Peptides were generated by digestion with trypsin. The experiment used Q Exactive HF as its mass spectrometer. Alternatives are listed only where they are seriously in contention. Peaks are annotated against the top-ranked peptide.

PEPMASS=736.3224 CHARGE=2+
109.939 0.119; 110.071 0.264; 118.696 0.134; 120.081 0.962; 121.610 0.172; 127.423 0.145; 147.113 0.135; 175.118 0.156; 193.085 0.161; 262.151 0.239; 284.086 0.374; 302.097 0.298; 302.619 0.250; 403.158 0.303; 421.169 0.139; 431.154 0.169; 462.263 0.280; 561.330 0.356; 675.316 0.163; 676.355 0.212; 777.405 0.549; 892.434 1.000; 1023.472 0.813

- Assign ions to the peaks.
  175.12,y1 +R
262.15,y2 +S
462.26,y4 +TV
561.33,y5 +V
676.36,y6 +D
777.41,y7 +T
892.43,y8 +D
1023.47,y9 +M
302.10,b3 +EGD
284.09,b3-H2O
431.15,b4-H2O
120.08,imm. F

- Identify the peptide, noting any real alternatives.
  EGDFMDTDVTVSR
Match confidence: firm, 99%

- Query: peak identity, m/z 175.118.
  m/z 175.118 corresponds to y1, i.e. the last residue (R), charge 1+.

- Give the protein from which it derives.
  DUF676 domain-containing protein (ASPBRDRAFT_171236, A0A1L9URE2), residues 369 to 381.